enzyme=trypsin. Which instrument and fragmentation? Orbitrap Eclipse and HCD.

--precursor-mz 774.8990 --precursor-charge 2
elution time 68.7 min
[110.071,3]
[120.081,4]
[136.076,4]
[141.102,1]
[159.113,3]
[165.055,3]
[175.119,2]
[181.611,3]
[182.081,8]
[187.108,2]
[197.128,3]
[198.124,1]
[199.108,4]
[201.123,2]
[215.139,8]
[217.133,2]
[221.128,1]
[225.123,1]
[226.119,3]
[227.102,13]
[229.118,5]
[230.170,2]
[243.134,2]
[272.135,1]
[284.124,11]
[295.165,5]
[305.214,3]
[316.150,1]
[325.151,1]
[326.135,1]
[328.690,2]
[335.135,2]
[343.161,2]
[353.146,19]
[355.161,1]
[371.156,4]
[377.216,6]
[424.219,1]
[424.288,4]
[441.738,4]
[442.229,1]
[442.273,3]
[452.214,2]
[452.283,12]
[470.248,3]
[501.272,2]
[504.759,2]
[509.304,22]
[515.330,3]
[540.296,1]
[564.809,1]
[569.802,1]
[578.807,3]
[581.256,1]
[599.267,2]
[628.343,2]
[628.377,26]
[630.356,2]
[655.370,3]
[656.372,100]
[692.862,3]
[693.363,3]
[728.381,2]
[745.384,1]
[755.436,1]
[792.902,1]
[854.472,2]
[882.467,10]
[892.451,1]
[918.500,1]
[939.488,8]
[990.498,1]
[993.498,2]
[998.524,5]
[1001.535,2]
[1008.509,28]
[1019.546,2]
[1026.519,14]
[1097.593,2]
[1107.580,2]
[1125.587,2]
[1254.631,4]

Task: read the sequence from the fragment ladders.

Since the precursor at m/z 774.8990 has charge 2+, its neutral mass is 1547.783 Da.

The b-ion series, read from the N-terminus, with a start of 1.007 (one proton):
b1 452.283: +451.276 = F with the terminal +304.21
b2 509.304: +57.021 = G
b3 656.372: +147.068 = F
b5 882.467: +226.095 = perhaps E + P (order unknown)
b6 939.488: +57.021 = G
b7 1026.519: +87.031 = S
b8 1125.587: +99.068 = V
b9 1254.631: +129.044 = E
Final b -> MH+ less water: 276.15 = perhaps L/I + Y (order unknown)

Together the steps give (+304.21)-FGF<gap 226.095>GSVE<gap 276.15>, with each open stretch written as its mass.

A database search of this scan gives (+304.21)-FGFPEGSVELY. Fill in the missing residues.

Gap 226.095 -> PE (226.095)
Gap 276.15 -> LY (276.147)
The peptide's calculated mass is 1547.783 Da.

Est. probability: 99%
Peak assignments: 182.081 [y1], 295.165 [y2], 452.283 [b1], 509.304 [b2], 656.372 [b3], 882.467 [b5], 939.488 [b6], 1026.519 [b7], 1125.587 [b8], 1254.631 [b9], 1008.509 [b7-H2O], 1107.580 [b8-H2O], 424.288 [a1], 628.377 [a3], 854.472 [a5], 998.524 [a7], 1097.593 [a8], 159.113 [int SV-CO], 187.108 [int SV], 199.108 [int PE-CO], 201.123 [int VE-CO], 215.139 [int EL-CO], 225.123 [int EL-H2O], 227.102 [int PE], 229.118 [int VE], 243.134 [int EL], 284.124 [int PEG], 316.150 [int SVE], 371.156 [int PEGS], 599.267 [int PEGSVE], 120.081 [imm. F], 136.076 [imm. Y], 305.214 [cleaved tag]